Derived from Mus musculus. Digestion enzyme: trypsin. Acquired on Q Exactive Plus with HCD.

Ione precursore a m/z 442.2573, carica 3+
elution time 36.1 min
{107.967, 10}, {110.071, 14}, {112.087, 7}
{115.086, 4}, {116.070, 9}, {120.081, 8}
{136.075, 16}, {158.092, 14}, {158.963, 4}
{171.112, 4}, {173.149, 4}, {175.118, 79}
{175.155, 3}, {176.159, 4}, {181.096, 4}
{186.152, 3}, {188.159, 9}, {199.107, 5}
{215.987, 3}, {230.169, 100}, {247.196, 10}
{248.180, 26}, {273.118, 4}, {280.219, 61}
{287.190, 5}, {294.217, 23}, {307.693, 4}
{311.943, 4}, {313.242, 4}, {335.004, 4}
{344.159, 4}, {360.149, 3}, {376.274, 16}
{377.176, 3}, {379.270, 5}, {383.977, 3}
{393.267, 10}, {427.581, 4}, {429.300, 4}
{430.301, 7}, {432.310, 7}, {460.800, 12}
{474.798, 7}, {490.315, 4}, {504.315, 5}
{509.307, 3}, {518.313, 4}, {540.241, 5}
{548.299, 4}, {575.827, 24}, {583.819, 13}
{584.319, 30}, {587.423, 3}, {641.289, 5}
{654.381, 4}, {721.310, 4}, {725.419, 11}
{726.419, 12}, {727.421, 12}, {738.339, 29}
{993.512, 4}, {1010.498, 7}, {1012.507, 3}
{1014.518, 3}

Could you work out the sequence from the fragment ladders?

Since the precursor at m/z 442.2573 has charge 3+, its neutral mass is 1323.750 Da.

y ladder from the C-terminus, baseline water + proton = 19.018:
y1 175.118: +156.100 = R
y3 377.176: +202.058 = a gap, perhaps A + M, or D + S
y4 540.241: +163.065 = Y
y5 641.289: +101.048 = T
y6 738.339: +97.050 = P
Gap from the last y ion to MH+: 586.42 = K(+229.16) with the terminal +229.16

Combined: [TMT6plex]-K[TMT6plex]PTY<gap 202.058>R. These steps give only the mass of each gap.

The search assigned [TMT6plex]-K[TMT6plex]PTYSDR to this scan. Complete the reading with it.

SD weighs 202.059, for the gap of 202.058.
Whole peptide: calculated 1323.755 Da, measured 1323.750.

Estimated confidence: 99%
Matched peaks:
- y(1), 175.118
- y(3), 377.176
- y(4), 540.241
- y(5), 641.289
- y(6), 738.339
- b(1), 587.423
- b(1)(2+), 294.217
- b(3)(2+), 393.267
- b(4)(2+), 474.798
- b(5)(2+), 518.313
- b(6)(2+), 575.827
- y(1)-17, 158.092
- y(2)-17, 273.118
- y(3)-17, 360.149
- y(6)-17, 721.310
- b(5)-18(2+), 509.307
- immonium R-17, 112.087
- immonium Y, 136.075
- whole tag, 230.169